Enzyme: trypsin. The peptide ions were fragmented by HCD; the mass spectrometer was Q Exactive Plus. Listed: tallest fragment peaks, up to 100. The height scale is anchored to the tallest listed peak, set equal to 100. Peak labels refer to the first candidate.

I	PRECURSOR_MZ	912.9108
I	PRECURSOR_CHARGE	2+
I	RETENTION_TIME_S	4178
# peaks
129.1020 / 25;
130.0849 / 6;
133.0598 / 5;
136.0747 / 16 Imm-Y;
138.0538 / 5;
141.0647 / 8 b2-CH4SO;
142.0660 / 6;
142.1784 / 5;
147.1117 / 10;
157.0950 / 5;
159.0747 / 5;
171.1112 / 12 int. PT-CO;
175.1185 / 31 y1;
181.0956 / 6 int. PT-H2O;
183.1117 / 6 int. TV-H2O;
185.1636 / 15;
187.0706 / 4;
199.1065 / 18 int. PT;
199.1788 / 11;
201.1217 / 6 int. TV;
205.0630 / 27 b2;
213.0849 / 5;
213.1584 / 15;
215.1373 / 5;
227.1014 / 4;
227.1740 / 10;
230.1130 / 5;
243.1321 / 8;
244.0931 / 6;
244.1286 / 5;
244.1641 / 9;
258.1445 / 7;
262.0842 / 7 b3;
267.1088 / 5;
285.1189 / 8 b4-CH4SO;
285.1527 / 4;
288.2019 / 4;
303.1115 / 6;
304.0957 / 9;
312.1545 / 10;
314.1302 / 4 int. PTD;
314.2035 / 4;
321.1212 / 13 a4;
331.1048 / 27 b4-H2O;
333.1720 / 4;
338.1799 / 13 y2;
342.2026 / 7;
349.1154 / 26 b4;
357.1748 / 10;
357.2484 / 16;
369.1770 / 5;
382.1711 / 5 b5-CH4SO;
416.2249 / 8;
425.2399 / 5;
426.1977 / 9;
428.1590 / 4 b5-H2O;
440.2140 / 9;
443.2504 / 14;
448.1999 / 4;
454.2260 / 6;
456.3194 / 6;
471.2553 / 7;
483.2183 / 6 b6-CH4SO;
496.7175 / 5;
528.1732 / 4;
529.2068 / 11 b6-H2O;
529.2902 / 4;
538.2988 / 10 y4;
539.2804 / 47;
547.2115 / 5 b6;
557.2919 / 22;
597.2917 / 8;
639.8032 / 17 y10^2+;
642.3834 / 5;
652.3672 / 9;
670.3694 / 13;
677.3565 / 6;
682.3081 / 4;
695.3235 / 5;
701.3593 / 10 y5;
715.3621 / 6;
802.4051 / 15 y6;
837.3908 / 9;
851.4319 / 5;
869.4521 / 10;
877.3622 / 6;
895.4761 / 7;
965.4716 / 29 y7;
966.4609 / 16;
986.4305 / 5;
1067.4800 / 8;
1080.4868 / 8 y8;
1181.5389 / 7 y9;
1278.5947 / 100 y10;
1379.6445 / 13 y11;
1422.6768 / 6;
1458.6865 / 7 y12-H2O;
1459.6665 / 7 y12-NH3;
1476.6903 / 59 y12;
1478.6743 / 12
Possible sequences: {"M[Oxidation]GGSPTPTDYTYTVYR": "very strong"}
Mods: oxidation on M1
Backbone bonds with an ion: 13 of 15
Neutral mass: 1823.807 Da